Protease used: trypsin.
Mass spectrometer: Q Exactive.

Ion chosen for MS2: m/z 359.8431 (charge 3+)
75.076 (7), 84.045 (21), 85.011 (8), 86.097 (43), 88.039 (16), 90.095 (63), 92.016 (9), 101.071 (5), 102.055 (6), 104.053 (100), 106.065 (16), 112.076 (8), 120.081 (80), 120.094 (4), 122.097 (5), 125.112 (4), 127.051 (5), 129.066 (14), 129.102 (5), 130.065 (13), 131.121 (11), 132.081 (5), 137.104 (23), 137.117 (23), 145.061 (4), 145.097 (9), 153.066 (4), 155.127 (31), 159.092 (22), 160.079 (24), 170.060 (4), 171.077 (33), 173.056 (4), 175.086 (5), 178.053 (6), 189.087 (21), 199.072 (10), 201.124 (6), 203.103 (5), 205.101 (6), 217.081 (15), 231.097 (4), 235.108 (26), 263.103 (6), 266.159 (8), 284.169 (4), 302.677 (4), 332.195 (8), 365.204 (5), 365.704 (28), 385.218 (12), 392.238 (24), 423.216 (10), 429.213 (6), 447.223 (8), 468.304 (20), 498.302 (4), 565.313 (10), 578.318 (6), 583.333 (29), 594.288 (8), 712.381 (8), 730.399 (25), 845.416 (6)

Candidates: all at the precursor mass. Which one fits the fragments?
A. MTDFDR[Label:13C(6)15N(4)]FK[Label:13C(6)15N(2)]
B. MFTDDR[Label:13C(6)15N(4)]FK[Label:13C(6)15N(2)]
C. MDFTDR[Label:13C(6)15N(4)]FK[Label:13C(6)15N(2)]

Chosen: A (MTDFDR[Label:13C(6)15N(4)]FK[Label:13C(6)15N(2)]).

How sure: confident, 99%
Marked peaks: 104.053: imm M; 120.081: imm F; 155.127: y1; 583.333: y4; 365.704: y5++; 730.399: y5; 137.117: y1-H2O; 468.304: y3; 88.039: imm D; 423.216: y6++; 565.313: y4-H2O; 712.381: y5-H2O; 845.416: y6; 429.213: internal-FDR[Label:13C(6)15N(4)]; 205.101: a2